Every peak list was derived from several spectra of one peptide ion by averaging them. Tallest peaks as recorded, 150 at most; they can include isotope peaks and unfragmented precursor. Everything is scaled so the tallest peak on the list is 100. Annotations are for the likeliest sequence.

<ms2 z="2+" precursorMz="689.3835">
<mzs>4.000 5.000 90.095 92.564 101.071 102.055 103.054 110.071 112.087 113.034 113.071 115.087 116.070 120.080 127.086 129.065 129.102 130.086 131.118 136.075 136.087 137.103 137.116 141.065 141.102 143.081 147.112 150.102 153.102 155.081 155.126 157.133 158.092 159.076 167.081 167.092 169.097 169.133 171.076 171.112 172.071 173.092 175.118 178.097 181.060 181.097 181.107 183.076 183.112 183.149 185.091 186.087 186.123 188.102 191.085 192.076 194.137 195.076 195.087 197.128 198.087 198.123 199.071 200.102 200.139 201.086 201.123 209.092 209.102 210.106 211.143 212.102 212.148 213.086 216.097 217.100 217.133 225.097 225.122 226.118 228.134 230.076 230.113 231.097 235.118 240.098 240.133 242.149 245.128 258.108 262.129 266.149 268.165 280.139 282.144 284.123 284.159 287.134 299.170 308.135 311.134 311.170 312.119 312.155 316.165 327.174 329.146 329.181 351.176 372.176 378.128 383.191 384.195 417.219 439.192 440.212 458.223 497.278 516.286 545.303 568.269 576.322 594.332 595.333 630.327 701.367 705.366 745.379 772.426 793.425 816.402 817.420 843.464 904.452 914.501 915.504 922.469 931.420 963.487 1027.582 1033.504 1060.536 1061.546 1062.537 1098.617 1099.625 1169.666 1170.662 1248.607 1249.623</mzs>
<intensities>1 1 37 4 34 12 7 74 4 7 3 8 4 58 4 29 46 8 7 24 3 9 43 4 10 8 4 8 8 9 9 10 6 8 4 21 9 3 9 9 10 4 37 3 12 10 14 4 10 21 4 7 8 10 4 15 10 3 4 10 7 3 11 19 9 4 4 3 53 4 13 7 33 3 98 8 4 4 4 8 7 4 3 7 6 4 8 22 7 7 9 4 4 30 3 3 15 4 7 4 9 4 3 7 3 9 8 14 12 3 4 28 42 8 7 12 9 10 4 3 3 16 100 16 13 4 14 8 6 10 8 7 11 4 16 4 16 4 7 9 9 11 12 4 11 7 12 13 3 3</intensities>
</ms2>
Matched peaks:
y1 +R	175.118
y7	772.426
y8 +A	843.464
y9 +A	914.501
y10 +I	1027.582
y11 +A	1098.617
y12 +A	1169.666
b2 +AH	209.102
b3 +A	280.139
b4 +A	351.176
y1-NH3	158.092
y2-NH3	287.134
y12-H2O 2+	576.322
b3-H2O	262.129
a2	181.107
imm. Q	101.071
imm. E	102.055
imm. H	110.071
imm. R-NH3	112.087
b2 isotope	210.106
y9 isotope	915.504
y11 isotope	1099.625
y12 isotope	1170.662
ID: AHAAIAAGQLAVER
Estimated probability: 99%
Modified residues: none
Elemental formula: C59H100N20O18
Matched intensity: 22%
Cleavages seen: 7 of 13
Source protein: NTE family protein RssA (rssA, P0AFR0)
Residues: 275-288
Taxon: Escherichia coli

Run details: Biological source: Escherichia coli. Spectra were acquired by HCD fragmentation.